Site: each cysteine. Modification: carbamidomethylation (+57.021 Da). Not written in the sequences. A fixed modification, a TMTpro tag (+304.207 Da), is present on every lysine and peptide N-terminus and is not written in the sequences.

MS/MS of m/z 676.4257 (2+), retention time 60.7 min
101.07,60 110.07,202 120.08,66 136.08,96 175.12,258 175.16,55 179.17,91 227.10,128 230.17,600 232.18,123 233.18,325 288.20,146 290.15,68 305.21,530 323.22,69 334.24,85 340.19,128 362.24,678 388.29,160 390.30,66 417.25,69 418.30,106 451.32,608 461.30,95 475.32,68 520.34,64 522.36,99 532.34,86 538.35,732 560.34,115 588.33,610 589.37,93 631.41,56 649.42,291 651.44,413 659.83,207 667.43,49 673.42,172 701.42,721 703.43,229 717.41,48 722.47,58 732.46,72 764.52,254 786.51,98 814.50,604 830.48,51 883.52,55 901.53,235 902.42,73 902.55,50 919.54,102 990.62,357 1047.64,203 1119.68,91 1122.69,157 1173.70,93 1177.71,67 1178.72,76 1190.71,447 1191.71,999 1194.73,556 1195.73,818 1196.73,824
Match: GPELLSK
Posterior probability: 0.50
Not ruled out: GPEIISK - 0.50
I/L variants: identical fragment masses.
Interpreted peaks, assuming the first:
305.21: whole tag
334.24: a1
340.19: int. PEL
362.24: b1
451.32: y1
520.34: y2-18
538.35: y2
560.34: a3
588.33: b3
651.44: y3
667.43: precursor-18^2+
673.42: a4
701.42: b4
764.52: y4
786.51: a5
814.50: b5
883.52: b6-18
901.53: b6
990.62: y6

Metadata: Sample conditions: organism: Homo sapiens; influenza A virus; strain: A549; material: cells; fraction: F13. Cleaved with trypsin. Precursor fragmentation: HCD.